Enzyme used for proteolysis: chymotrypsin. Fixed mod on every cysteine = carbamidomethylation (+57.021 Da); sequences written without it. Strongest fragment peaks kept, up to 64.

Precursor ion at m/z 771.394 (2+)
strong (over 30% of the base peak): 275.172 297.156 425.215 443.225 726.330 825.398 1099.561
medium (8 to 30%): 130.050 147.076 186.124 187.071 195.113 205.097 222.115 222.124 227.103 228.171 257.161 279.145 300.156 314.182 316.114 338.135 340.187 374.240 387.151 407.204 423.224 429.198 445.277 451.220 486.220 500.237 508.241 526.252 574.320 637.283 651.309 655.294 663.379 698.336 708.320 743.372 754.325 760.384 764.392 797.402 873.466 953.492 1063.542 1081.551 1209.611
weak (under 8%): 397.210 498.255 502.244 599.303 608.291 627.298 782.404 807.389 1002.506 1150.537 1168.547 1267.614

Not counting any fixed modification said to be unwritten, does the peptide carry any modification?
Modifications to report: none.

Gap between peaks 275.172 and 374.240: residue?
The gap amounts to 99.068; the matching residue is valine (V) at residue mass 99.068.

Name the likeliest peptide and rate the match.
EGKQPEIGEEAVKQ, probability 99%

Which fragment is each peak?
* 130.050 = y1-NH3
* 147.076 = y1
* 186.124 = int(GK)
* 187.071 = b2
* 227.103 = int(PE)
* 228.171 = int(VK)
* 257.161 = y2-H2O
* 275.172 = y2
* 297.156 = b3-H2O
* 300.156 = int(EIG)
* 314.182 = int(GKQ)
* 316.114 = int(GEE)
* 340.187 = int(PEI)
* 374.240 = y3
* 387.151 = int(GEEA)
* 397.210 = int(PEIG)
* 425.215 = b4-H2O
* 429.198 = int(EIGE)
* 443.225 = b4
* 445.277 = y4
* 526.252 = int(PEIGE)
* 574.320 = y5
* 651.309 = b6-H2O
* 655.294 = int(PEIGEE)
* 760.384 = y7
* 764.392 = b7-H2O
* 782.404 = b7
* 873.466 = y8
* 1002.506 = y9
* 1081.551 = y10-H2O
* 1099.561 = y10
* 1150.537 = b11-H2O
* 1168.547 = b11
* 1209.611 = y11-H2O
* 1267.614 = b12

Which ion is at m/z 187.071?
m/z 187.071 is labelled b2, which refers to the first 2 residues (EG), charge 1+.

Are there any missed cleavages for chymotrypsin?
No missed sites.

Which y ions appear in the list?
y1, y2, y3, y4, y5, y7, y8, y9 and y10.